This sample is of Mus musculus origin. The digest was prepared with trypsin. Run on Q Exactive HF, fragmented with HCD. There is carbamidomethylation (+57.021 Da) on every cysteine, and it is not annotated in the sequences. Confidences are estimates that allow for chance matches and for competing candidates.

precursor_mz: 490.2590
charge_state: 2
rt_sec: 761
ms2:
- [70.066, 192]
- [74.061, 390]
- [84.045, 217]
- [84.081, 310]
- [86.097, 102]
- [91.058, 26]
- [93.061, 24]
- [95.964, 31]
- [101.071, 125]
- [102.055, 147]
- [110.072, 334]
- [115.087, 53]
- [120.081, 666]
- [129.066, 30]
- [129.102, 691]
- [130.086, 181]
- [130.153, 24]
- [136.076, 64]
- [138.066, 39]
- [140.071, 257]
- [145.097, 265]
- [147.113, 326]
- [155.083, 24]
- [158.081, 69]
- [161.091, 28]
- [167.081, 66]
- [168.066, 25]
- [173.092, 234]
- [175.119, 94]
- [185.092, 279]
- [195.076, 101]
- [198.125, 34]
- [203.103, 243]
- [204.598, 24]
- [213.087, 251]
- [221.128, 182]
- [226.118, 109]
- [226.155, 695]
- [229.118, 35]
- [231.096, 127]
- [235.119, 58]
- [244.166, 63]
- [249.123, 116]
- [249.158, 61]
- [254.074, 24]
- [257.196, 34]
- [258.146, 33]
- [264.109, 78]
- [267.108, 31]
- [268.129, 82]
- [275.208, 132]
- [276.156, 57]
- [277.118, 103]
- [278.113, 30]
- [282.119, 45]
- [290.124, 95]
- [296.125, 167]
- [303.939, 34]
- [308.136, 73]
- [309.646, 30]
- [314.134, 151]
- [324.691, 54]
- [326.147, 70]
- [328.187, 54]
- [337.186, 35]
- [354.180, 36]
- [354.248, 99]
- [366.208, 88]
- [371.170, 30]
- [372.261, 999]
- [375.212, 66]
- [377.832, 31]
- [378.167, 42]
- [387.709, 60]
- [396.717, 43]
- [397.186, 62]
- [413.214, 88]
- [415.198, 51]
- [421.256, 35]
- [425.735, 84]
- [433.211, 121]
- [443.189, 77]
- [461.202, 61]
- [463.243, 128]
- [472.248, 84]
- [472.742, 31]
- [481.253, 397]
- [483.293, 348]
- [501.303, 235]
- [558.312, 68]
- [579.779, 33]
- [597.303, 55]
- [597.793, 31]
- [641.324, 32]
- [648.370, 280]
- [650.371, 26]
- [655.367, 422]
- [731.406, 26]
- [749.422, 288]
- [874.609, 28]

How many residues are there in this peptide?
It contains 8 residues.

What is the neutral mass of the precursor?
In daltons, 978.503, from (m/z − 1.00728) × 2.

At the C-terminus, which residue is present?
K = lysine.

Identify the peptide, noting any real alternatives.
ETTFEPKK
Confidence: almost certain

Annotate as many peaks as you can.
imm(P) 70.066, imm(T) 74.061, imm(E-H2O) 84.045, imm(K-NH3) 84.081, a1 102.055, imm(F) 120.081, y1-H2O 129.102, y1-NH3 130.086, y1 147.113, a2 203.103, b2-H2O 213.087, b2 231.096, y2-H2O 257.196, y2 275.208, b3-H2O 314.134, y5^2+ 324.691, y3-H2O 354.248, y6-H2O^2+ 366.208, y3 372.261, y6^2+ 375.212, internal TFE 378.167, y7^2+ 425.735, b4-H2O 461.202, prec-H2O^2+ 481.253, y4-H2O 483.293, y4 501.303, y5 648.370, y6-H2O 731.406, y6 749.422
Probably co-isolated: STHPHFVR [z=2] - y1 175.119, b3 326.147, y3 421.256, y4 558.312, y5 655.367